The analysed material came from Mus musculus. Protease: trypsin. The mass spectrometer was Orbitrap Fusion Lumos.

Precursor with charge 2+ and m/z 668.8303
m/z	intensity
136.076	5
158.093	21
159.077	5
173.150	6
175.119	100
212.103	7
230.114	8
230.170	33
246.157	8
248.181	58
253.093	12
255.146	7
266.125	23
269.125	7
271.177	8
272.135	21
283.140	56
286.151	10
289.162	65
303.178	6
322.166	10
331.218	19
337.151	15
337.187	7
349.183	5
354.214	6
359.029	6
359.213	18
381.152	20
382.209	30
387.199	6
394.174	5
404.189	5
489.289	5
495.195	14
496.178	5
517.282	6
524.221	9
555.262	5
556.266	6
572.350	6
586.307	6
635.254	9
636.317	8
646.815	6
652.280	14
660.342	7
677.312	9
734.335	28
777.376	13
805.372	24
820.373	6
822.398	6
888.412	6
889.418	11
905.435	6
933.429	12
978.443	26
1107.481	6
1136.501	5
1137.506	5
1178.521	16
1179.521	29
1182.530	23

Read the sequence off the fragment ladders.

Precursor (2+) at m/z 668.8303: neutral mass 1335.646 Da.

y series, reading in from the C-terminus, initial value water plus a proton (19.018):
y1 175.119: +156.101 = R
y2 303.178: +128.059 = Q
y? 660.342: +357.164 = an unread stretch
y? 820.373: +160.031 = C(+57.02)
y? 978.443: +158.070 = maybe A + S, or G + T; order not shown
What remains between the final y ion and the whole peptide (MH+)? 358.21 = E with the terminal +229.16

b series, reading in from the N-terminus, initial value a proton (1.007):
b1 359.213: +358.206 = E with the terminal +229.16
b3 517.282: +158.069 = maybe A + S, or G + T; order not shown
b4 677.312: +160.030 = C(+57.02)
b5 734.335: +57.023 = G
b6 805.372: +71.037 = A
b7 933.429: +128.057 = Q
Beyond the last b ion, up to the whole peptide (MH+, less water): 385.21 = an unread stretch

b 933.429 plus y 303.178 differs from the neutral mass plus two protons by 101.05 = T

Result: [TMT6plex]-E[158.069 Da]C[Carbamidomethyl]GAQTQR, incomplete where a mass is shown.

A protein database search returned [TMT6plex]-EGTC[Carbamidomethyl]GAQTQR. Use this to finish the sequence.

158.069 = GT (calculated 158.069)
Peptide mass: 1335.640 Da (calculated).

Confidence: 99%
Matched peaks: 158.09: y1-NH3, 175.12: y1, 230.17: whole tag, 286.15: y2-NH3, 303.18: y2, 331.22: a1, 359.21: b1, 387.20: y3-NH3, 489.29: a3, 517.28: b3, 660.34: y6, 677.31: b4, 734.34: b5, 777.38: a6, 805.37: b6, 820.37: y7, 905.44: a7, 933.43: b7, 978.44: y9